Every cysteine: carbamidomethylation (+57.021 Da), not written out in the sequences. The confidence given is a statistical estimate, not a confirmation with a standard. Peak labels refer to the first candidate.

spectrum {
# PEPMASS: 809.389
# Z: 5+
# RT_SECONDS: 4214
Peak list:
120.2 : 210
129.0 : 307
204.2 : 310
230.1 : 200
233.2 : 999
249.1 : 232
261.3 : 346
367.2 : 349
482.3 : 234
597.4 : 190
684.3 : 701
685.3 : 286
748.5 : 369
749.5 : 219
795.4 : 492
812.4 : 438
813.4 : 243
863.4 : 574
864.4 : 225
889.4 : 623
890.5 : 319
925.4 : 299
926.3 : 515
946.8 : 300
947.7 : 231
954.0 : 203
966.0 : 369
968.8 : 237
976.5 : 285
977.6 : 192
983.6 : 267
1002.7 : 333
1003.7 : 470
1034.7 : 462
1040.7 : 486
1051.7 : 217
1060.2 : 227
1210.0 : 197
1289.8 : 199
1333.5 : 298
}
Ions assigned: imm. F = 120.2; y1-H2O = 129.0; y2 = 204.2; a2 = 233.2; b2 = 261.3; y3 = 367.2; y4 = 482.3; y5 = 597.4; y6 = 684.3; y6 M+1 = 685.3; y7 = 812.4; y7 M+1 = 813.4; b8 or y23+++ = 889.4; y8 = 925.4; b17-H2O++ = 954.0; b25+++ = 968.8; y17++ = 1002.7; y18++ = 1060.2; y21++ = 1210.0; y22++ = 1289.8; y23++ = 1333.5
First choice: LFDANKAELFTQSCADLDKWLHGLESQIQSDDYGK
ID confidence: probable, 90%
Mods: only the fixed ones; Monoisotopic mass: 4041.9055 Da; Intensity explained: 53%; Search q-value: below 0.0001; Taxon: Mus musculus

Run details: In terms of species, the sample is from Mus musculus. Digestion protease: trypsin. The fragmentation method was HCD, and the measurements were made on Orbitrap Fusion ETD. Low-resolution MS/MS; allow 0.5 m/z on fragment masses.